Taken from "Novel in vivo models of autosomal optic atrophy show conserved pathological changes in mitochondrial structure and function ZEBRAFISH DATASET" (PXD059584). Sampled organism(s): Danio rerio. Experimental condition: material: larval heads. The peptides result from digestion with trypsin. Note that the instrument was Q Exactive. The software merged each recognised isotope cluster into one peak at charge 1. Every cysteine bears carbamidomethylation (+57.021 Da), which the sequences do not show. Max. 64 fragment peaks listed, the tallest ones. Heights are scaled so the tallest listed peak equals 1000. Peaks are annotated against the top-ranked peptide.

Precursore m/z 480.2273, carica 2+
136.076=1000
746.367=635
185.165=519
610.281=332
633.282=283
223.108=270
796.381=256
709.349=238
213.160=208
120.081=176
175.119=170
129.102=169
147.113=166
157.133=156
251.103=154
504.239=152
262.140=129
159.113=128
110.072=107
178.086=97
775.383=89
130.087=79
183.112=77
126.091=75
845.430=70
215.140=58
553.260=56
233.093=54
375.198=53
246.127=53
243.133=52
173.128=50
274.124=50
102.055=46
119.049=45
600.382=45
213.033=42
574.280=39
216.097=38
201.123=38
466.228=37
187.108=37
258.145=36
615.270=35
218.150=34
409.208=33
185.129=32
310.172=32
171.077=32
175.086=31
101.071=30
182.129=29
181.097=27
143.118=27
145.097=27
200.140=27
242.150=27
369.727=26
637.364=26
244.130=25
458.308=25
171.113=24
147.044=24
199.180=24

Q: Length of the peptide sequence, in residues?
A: Peptide length = 9 residues.

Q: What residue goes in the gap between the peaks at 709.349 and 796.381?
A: A residue mass of 87.032, that of serine (S), matches the observed gap of 87.032.

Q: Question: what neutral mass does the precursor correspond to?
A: With 1.00728 as the proton mass, (m/z − 1.00728) × 2 = 958.440 Da.

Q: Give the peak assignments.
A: 136.076 (immonium Y), 610.281 (y6), 223.108 (a2), 796.381 (y8), 709.349 (y7), 120.081 (immonium F), 129.102 (y1-18), 147.113 (y1), 251.103 (b2), 262.140 (y2), 159.113 (internal-SV-28), 130.087 (y1-17), 553.260 (y5), 233.093 (b2-18), 466.228 (y4), 187.108 (internal-SV), 409.208 (y3), 244.130 (y2-18)

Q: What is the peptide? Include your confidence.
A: YSVGSGFDK
How sure: 0.99
Runners-up: none